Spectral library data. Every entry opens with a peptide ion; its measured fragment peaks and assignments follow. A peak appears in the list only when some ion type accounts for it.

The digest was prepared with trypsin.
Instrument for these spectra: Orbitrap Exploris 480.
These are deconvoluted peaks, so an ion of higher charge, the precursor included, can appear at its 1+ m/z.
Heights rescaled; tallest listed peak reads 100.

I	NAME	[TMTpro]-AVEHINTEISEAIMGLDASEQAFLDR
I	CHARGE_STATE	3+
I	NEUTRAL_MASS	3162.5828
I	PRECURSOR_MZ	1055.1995
# peak_mz  RelativeIntensity  Ion
110.0708  24  imm. H
175.1185  27  y1
290.1451  4  y2
376.2504  5  b1
403.2291  5  y3
475.3175  4  b2
604.3607  24  b3
713.4252  5  a4
741.4193  85  b4
790.9118  4  b12-H2O^2
854.5030  27  b5
965.4678  5  y8
968.5452  47  b6
1036.5028  36  y9
1051.5811  28  b7-H2O
1069.5929  21  b7
1151.5284  23  y10
1170.6399  9  a8
1180.6237  31  b8-H2O
1198.6357  100  b8
1264.6090  11  y11
1311.7184  41  b9
1321.6339  66  y12
1380.7393  27  b10-H2O
1398.7490  20  b10
1452.6750  43  y13
1509.7802  43  b11-H2O
1527.7902  30  b11
1565.7498  12  y14
1598.8301  61  b12
$$$$
Assignment confidence: confident, 99%